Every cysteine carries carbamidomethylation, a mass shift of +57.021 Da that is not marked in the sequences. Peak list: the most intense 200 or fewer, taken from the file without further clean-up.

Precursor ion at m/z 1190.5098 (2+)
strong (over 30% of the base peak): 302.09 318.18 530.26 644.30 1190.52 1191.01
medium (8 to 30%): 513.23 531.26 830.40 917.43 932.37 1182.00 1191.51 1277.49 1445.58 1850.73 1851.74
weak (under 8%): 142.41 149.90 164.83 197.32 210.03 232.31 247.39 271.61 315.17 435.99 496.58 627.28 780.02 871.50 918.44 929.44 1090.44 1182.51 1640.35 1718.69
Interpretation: TVNYDSHDETDSVSSVNPDNGK
How sure: 90%
Molecular formula: C96H146N28O43 | Calculated mass: 2379.0099 Da | Precursor mass error: -2.0 ppm | Explained intensity: 83% | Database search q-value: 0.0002 | Measured neutral mass: 2379.005 Da
Annotation:
1190.52,precursor++
530.26,y5
1191.01,precursor++ 13C
644.30,y6
318.18,y3
917.43,y9
1191.51,precursor++ 13C2
513.23,y5-NH3
830.40,y8
1182.00,precursor-NH3++
531.26,y5 13C
1277.49,b11
1850.73,b17
1445.58,b13-H2O
932.37,b8
1851.74,b17 13C
1182.51,precursor-NH3++ 13C
627.28,y6-NH3
1090.44,y20++
315.17,b3
1718.69,b16-H2O

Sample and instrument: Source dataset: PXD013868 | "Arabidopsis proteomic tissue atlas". The sample material stems from Arabidopsis thaliana. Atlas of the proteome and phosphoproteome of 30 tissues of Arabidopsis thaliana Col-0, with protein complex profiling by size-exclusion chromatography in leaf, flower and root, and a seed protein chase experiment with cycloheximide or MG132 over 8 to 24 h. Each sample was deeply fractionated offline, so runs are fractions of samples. Sample conditions: strain: Columbia-0; genotype: wild type. The proteins were cleaved with trypsin. Instrument: Q Exactive HF; fragmentation: HCD.